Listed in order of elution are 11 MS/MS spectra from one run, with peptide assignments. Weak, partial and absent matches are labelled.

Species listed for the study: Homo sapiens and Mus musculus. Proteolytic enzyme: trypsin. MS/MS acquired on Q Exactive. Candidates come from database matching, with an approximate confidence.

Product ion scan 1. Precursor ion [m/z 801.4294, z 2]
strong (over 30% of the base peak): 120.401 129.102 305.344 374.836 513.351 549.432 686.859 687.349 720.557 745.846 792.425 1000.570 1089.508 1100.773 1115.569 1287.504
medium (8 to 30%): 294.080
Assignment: no reliable match
Measured neutral mass: 1600.844 Da

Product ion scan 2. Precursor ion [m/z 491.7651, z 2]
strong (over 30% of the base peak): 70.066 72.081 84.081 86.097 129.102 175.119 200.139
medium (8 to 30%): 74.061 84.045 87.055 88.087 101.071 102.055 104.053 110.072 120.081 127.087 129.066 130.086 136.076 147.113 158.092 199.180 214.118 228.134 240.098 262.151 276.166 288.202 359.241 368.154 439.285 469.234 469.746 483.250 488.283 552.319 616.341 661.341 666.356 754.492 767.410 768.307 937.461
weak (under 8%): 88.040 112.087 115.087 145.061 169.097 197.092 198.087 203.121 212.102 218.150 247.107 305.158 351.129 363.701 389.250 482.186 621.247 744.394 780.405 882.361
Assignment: unknown
Measured neutral mass: 981.516 Da

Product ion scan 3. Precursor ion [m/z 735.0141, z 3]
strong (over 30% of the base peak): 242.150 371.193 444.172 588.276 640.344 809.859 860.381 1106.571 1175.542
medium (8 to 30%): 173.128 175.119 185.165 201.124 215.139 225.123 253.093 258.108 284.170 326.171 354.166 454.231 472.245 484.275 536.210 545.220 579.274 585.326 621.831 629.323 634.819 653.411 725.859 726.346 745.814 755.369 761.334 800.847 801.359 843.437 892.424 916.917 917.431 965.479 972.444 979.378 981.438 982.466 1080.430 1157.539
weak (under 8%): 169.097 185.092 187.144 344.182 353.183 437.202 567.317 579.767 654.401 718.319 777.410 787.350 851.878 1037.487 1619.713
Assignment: no reliable match
Measured neutral mass: 2202.020 Da

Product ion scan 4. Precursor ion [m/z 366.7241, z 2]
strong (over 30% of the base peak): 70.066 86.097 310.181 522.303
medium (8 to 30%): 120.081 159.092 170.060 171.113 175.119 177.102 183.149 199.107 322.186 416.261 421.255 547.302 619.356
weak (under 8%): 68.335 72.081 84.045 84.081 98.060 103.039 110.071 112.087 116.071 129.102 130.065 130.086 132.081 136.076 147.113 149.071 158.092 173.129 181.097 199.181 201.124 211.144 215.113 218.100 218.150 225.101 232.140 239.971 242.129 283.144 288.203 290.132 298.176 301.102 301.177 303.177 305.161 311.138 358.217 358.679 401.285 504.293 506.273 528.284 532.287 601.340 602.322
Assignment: unknown
Measured neutral mass: 731.434 Da

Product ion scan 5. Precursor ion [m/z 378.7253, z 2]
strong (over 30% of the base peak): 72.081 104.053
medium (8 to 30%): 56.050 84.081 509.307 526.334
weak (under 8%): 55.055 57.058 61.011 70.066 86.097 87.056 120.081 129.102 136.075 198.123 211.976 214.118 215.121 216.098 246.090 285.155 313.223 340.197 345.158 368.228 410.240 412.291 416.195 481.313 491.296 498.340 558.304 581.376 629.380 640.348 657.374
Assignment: no reliable match
Measured neutral mass: 755.436 Da

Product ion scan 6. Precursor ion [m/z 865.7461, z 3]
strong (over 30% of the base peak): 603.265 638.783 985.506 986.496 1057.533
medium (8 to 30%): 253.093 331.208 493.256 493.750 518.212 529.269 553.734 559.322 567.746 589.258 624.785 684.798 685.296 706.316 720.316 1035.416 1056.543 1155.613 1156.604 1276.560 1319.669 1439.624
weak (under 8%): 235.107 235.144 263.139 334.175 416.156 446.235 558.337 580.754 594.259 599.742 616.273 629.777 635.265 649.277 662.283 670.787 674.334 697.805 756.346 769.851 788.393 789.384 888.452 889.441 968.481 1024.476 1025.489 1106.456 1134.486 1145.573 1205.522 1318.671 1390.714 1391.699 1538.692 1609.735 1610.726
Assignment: no reliable match
Measured neutral mass: 2594.216 Da

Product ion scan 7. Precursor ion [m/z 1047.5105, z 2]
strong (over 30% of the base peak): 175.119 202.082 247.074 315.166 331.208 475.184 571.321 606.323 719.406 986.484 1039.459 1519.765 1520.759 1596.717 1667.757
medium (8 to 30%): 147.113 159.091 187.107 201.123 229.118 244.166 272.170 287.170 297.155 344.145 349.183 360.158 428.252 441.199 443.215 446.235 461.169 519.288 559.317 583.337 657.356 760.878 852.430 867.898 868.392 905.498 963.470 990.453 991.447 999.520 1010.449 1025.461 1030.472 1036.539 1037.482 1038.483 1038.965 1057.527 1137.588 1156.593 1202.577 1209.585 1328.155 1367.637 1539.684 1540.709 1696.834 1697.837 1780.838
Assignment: unassigned
Measured neutral mass: 2093.006 Da

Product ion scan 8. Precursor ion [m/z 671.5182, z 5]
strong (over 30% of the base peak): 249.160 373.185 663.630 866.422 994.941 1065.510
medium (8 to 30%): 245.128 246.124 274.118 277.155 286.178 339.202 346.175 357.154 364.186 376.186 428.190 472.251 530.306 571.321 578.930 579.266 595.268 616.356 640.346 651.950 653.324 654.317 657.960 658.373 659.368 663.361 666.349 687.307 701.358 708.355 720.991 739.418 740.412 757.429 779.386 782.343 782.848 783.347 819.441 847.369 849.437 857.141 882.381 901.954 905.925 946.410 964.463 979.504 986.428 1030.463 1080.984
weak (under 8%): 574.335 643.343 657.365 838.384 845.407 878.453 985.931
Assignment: not identified
Measured neutral mass: 3352.555 Da

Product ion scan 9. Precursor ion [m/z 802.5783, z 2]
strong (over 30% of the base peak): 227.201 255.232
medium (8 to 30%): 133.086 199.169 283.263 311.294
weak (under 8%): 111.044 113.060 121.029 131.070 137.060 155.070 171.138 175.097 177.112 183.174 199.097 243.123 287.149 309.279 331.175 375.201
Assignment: not identified
Measured neutral mass: 1603.142 Da

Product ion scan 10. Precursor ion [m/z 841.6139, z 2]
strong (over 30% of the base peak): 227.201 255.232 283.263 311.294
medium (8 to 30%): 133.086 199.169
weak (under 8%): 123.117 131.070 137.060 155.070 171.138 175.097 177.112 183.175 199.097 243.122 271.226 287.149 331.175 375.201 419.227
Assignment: no confident match
Measured neutral mass: 1681.213 Da

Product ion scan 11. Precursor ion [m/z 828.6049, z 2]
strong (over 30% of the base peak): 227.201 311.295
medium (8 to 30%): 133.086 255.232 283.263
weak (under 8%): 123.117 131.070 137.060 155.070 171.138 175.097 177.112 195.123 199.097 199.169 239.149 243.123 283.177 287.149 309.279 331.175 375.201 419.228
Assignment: unknown
Measured neutral mass: 1655.195 Da